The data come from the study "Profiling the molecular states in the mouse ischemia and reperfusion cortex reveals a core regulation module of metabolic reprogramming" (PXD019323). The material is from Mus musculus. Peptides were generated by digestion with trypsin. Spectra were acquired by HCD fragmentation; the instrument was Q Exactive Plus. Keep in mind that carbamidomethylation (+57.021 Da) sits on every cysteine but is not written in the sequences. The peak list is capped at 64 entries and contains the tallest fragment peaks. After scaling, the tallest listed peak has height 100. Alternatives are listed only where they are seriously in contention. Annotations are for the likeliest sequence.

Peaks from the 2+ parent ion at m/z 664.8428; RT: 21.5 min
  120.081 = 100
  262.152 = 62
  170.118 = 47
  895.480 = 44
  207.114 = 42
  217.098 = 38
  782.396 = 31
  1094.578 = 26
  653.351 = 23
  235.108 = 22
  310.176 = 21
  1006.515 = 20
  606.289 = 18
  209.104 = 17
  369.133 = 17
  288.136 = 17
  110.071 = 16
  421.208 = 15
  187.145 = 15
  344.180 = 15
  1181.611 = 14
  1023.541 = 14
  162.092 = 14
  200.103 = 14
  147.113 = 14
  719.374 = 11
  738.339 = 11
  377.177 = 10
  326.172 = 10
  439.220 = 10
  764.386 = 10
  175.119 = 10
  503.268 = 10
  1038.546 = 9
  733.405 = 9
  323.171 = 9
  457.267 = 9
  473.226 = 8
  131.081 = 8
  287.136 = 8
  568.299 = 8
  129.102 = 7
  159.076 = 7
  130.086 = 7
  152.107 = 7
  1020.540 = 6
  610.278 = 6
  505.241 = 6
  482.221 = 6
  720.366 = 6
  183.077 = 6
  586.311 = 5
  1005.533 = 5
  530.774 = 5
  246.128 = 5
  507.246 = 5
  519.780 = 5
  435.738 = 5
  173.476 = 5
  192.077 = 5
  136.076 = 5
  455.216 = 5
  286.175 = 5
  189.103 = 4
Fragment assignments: 120.081 is immonium F | 129.102 is y1-H2O | 130.086 is y1-NH3 | 131.081 is int SA-CO | 136.076 is immonium Y | 147.113 is y1 | 159.076 is int SA | 200.103 is int AQ | 207.114 is a2 | 217.098 is b2-H2O | 235.108 is b2 | 287.136 is int SAQ | 288.136 is b3-H2O | 310.176 is y2 | 326.172 is int EK[+86.0368]-H2O | 344.180 is int EK[+86.0368] | 421.208 is y3-H2O | 439.220 is y3 | 455.216 is int EK[+86.0368]E-H2O | 457.267 is int LEK[+86.0368] | 473.226 is int EK[+86.0368]E | 503.268 is y7-H2O++ | 507.246 is int K[+86.0368]EY | 586.311 is int LEK[+86.0368]E | 653.351 is y4 | 764.386 is y5-H2O | 782.396 is y5 | 895.480 is y6 | 1005.533 is y7-H2O | 1006.515 is y7-NH3 | 1023.541 is y7 | 1094.578 is y8 | 1181.611 is y9
Candidate: FSAQLEK[+86.0368]EYK
Est. probability: 0.90
Formula: C61H93N13O20; Theoretical neutral mass: 1327.6660 Da; Precursor mass error: +3.8 ppm; Intensity explained: 62%; Cleavages seen: 9 of 9; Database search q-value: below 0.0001; Organism: Mus musculus; Residues whose order the peaks leave open: none